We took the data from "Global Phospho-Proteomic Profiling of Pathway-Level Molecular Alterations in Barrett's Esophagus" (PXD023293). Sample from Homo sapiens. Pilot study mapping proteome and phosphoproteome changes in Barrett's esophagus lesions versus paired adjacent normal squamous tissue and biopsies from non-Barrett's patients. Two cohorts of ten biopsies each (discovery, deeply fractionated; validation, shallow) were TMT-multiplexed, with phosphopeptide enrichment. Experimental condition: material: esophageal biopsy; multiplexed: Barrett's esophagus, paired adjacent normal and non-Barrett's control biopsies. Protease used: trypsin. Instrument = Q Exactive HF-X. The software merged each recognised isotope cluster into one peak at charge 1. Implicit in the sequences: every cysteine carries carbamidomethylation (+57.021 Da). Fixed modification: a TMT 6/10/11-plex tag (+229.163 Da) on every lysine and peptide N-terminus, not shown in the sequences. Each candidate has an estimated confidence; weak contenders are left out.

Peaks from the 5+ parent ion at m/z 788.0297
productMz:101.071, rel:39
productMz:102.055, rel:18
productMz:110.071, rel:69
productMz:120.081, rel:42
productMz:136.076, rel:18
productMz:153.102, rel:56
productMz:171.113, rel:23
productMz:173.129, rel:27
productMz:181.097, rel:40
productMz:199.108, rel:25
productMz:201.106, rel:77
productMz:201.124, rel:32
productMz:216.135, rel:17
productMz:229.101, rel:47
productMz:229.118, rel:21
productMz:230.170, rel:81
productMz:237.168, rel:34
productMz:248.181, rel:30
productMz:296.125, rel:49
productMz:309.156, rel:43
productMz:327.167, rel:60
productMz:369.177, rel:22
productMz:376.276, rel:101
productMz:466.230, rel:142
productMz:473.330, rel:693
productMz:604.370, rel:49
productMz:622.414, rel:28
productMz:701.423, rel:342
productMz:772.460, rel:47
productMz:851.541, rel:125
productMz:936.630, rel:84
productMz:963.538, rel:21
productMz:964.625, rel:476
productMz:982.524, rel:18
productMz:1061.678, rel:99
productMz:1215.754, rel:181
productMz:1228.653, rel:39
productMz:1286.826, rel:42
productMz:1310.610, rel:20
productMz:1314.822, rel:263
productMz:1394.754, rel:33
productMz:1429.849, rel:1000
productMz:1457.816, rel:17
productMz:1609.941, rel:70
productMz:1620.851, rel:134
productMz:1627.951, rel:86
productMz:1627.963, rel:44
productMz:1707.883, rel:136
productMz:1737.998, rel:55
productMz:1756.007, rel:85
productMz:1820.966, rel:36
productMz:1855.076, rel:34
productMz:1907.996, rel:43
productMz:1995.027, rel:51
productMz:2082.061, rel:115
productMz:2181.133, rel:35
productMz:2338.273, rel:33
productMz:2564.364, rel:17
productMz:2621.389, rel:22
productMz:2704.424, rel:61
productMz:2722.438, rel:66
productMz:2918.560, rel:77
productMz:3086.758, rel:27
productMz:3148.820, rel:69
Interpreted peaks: y1 = 376.28; y2 = 473.33; y2++ = 237.17; y3 = 604.37; y4 = 701.42; y5 = 772.46; y13 = 1620.85; y14 = 1707.88; y15 = 1820.97; y16 = 1908.00; y17 = 1995.03; y18 = 2082.06; y19 = 2181.13; b3 = 851.54; b4 = 964.63; b5 = 1061.68; b7 = 1215.75; b8 = 1314.82; b9 = 1429.85; b11 = 1627.95; b12 = 1756.01; b13 = 1855.08; b20 = 2564.36; b21 = 2621.39; b22 = 2722.44; b11-H2O = 1609.94; b12-H2O = 1738.00; b22-H2O = 2704.42; b24-H2O = 2918.56; a4 = 936.63; a8 = 1286.83; int. PT-CO = 171.11; int. SL-CO = 173.13; int. PT-H2O = 181.10; int. PT = 199.11; int. PM-CO = 201.11; int. SL = 201.12; int. PM = 229.10; int. VE = 229.12; int. PTQ-H2O = 309.16; int. PTQ = 327.17; int. PGVD = 369.18; int. PPGVD = 466.23; imm(Q) = 101.07; imm(E) = 102.06; imm(Y) = 136.08; whole tag = 230.17
Leading candidate: KYTLPPGVDPTQVSSSLSPEGTLTVEAPMPK, carrying a sodium ion in place of a proton (+21.982 Da) at an undetermined site (strong, 90%)
Measured neutral mass: 3935.112 Da